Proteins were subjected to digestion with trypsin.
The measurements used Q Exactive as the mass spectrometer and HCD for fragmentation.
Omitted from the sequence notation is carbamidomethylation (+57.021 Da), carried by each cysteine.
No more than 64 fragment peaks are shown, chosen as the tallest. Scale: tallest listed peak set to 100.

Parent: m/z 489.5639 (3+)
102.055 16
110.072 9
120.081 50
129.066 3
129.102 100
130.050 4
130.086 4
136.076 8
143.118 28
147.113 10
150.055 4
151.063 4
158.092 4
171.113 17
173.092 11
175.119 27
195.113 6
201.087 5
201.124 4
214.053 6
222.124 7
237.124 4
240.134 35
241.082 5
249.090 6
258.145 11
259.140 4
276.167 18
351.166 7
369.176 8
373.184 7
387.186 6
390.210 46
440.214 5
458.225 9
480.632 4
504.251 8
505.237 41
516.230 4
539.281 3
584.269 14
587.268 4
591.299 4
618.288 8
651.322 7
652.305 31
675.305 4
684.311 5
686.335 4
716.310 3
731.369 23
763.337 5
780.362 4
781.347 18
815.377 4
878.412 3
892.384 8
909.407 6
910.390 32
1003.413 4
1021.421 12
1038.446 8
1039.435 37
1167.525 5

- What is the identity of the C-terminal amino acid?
  Arginine, R.

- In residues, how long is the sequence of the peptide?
  A total of 12 residues.

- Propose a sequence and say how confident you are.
  1) IGEKEEEFDNTR	0.99

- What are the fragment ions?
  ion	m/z
y1	175.12
y2	276.17
y3	390.21
y4	505.24
y5	652.31
y6	781.35
y7	910.39
y8	1039.44
y9	1167.53
y9^2	584.27
b2	171.11
b6	686.34
b7	815.38
y1-NH3	158.09
y2-NH3	259.14
y3-NH3	373.18
y6-H2O	763.34
y7-H2O	892.38
y8-H2O	1021.42
b5-H2O	539.28
a2	143.12
internal-EK-H2O	240.13
internal-EK	258.15
internal-EKE-H2O	369.18
internal-EKE	387.19
internal-EKEE	516.23
immonium E	102.06
immonium F	120.08

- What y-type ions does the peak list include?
  y1, y2, y3, y4, y5, y6, y7, y8 and y9.

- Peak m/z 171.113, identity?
  You are looking at b2 at m/z 171.113, which corresponds to the first 2 residues (IG), charge 1+.

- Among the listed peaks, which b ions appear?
  b2, b6 and b7.